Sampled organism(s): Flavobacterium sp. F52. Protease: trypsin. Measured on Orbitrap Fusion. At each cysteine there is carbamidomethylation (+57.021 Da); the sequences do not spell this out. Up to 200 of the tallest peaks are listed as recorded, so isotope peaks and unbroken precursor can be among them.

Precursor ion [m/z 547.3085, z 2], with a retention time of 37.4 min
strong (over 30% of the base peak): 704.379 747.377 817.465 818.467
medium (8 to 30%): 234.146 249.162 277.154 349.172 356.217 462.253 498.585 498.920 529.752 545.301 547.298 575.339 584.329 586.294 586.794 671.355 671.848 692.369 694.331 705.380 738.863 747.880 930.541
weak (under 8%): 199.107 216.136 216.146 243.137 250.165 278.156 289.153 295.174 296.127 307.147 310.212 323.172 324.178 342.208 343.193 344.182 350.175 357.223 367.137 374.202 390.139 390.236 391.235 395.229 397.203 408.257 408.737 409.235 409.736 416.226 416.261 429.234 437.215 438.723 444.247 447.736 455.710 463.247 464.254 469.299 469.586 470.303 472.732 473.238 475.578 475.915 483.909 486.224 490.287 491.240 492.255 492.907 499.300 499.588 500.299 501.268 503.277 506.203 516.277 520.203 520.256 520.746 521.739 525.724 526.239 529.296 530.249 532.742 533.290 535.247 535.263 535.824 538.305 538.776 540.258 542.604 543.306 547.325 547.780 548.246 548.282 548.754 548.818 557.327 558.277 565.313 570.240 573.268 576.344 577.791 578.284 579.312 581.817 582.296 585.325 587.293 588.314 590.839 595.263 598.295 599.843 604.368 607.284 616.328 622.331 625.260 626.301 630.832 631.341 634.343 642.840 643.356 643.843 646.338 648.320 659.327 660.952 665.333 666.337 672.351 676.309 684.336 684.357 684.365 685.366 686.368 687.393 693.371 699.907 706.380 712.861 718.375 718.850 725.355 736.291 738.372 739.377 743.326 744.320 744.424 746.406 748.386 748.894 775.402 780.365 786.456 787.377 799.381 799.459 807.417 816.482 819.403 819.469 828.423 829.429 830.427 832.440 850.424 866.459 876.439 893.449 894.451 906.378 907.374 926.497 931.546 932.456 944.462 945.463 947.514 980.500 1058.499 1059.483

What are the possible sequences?
YLIELIN(+0.98)SK
Conf.: 0.99
Next best: none

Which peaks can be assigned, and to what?
234.146 y2, 349.172 y3, 462.253 y4, 575.339 y5, 704.379 y6, 817.465 y7, 409.235 y7 2+, 930.541 y8, 277.154 b2, 390.236 b3, 947.514 b8, 216.136 y2-H2O, 444.247 y4-H2O, 557.327 y5-H2O, 344.182 y6-NH3 2+, 799.459 y7-H2O, 501.268 b4-H2O, 249.162 a2, 538.305 parent-H2O 2+, 356.217 internal LIE, 429.234 internal LIN(+0.98)S, 469.299 internal LIEL, 250.165 a2 iso1, 278.156 b2 iso1, 350.175 y3 iso1, 357.223 internal LIE iso1, 409.736 y7 2+ iso1, 576.344 y5 iso1, 705.380 y6 iso1, 706.380 y6 iso2, 818.467 y7 iso1, 819.469 y7 iso2, 931.546 y8 iso1